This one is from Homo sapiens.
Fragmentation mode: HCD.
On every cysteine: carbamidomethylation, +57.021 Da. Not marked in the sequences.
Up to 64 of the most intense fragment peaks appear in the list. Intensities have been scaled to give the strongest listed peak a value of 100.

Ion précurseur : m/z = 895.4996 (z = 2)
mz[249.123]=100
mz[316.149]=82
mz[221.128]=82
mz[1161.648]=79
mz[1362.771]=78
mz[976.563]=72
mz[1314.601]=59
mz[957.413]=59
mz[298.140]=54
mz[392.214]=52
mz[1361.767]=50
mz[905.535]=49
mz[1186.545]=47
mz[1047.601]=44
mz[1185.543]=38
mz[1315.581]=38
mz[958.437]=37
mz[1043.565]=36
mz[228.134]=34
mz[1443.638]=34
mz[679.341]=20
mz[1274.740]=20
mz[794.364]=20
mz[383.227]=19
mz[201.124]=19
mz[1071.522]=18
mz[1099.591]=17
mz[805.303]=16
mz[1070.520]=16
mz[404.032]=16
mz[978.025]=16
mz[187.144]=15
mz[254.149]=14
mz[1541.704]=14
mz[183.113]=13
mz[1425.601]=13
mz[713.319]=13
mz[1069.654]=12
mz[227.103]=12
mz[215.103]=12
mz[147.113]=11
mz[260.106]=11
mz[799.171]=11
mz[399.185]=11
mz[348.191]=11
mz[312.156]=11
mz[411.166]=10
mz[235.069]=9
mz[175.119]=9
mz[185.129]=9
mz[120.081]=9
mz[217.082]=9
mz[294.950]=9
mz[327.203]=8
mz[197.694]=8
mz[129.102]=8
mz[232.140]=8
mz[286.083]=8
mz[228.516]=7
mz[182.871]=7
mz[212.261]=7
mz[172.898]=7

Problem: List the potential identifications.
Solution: VDTISLNAASTLLVSGTK (0.99)

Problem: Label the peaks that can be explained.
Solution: 129.102 = y1-H2O, 147.113 = y1, 215.103 = b2, 298.140 = b3-H2O, 316.149 = b3, 392.214 = y4, 905.535 = y9, 976.563 = y10, 1047.601 = y11, 1161.648 = y12, 1274.740 = y13, 1361.767 = y14, 1362.771 = y14 isotope